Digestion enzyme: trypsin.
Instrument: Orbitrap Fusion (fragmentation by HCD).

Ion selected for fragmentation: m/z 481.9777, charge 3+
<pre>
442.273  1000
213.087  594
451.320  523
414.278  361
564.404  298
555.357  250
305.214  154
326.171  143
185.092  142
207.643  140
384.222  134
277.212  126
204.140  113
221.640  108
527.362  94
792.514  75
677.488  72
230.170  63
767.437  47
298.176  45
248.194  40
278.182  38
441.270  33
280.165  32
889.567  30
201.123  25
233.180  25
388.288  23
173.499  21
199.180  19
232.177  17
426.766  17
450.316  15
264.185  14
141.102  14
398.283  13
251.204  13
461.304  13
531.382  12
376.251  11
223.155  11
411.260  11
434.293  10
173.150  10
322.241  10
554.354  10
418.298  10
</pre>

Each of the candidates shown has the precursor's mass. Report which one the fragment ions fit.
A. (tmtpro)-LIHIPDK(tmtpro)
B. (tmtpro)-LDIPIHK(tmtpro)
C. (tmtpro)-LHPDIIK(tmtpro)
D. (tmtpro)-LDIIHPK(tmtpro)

(tmtpro)-LHPDIIK(tmtpro), labeled C.

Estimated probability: 99%
Matched peaks: 451.320 is y1, 564.404 is y2, 677.488 is y3, 792.514 is y4, 889.567 is y5, 418.298 is b1, 555.357 is b2, 278.182 is b2(2+), 767.437 is b4, 384.222 is b4(2+), 434.293 is y1-17, 527.362 is a2, 326.171 is int PDI, 305.214 is whole tag